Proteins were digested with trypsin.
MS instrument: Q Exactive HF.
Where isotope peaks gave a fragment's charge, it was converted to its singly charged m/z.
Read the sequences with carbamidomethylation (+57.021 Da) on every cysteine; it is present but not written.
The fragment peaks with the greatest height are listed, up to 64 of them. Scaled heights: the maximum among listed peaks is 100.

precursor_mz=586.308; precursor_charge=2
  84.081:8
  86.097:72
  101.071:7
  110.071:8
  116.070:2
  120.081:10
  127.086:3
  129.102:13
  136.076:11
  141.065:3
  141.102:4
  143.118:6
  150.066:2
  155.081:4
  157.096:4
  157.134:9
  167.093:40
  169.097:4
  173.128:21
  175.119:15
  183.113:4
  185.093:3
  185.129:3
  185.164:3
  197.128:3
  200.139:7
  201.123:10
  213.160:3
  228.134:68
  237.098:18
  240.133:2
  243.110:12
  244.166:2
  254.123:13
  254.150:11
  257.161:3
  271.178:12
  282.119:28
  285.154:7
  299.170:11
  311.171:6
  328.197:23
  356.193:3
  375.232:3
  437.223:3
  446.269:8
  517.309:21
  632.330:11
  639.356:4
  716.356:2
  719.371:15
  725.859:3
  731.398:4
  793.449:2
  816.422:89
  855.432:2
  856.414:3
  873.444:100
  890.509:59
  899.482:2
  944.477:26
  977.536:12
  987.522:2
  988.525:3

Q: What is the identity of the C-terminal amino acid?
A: Arginine (R).

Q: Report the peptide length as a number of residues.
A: Length: 13 residues.

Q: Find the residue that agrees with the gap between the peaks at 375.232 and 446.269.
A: A difference of 71.037 is observed; it matches alanine (A), residue mass 71.037.

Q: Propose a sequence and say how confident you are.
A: GGLAGPSDAASLR
Confidence: firm, 99%
Competing matches: n/a

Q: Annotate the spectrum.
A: 873.444 is y9, 816.422 is y8, 86.097 is immonium L/I, 228.134 is b3, 944.477 is y10, 328.197 is a5, 517.309 is y5, 173.128 is internal-SL-CO, 175.119 is y1, 719.371 is y7, 271.178 is y2-NH3, 632.330 is y6, 299.170 is b4, 201.123 is internal-SL, 157.134 is internal-LA-CO, 446.269 is y4, 200.139 is a3, 155.081 is internal-GP, 183.113 is internal-SL-H2O, 157.096 is internal-PS-CO, 185.129 is internal-LA, 856.414 is y9-NH3, 127.086 is internal-GP-CO, 356.193 is b5, 375.232 is y3, 185.093 is internal-PS, 437.223 is y9²⁺, 855.432 is y9-H2O

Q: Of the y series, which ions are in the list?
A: y1, y3, y4, y5, y6, y7, y8, y9 and y10.

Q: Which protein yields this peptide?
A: Uncharacterized protein (BJF96_g5320, A0A444RW56), residues 268 to 280.

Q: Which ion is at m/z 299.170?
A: The peak at m/z 299.170 is assigned to b4, which represents the first 4 residues (GGLA), charge 1+.

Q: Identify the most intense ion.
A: Peak m/z 873.444 -> y9: the last 9 residues (GPSDAASLR), charge 1+.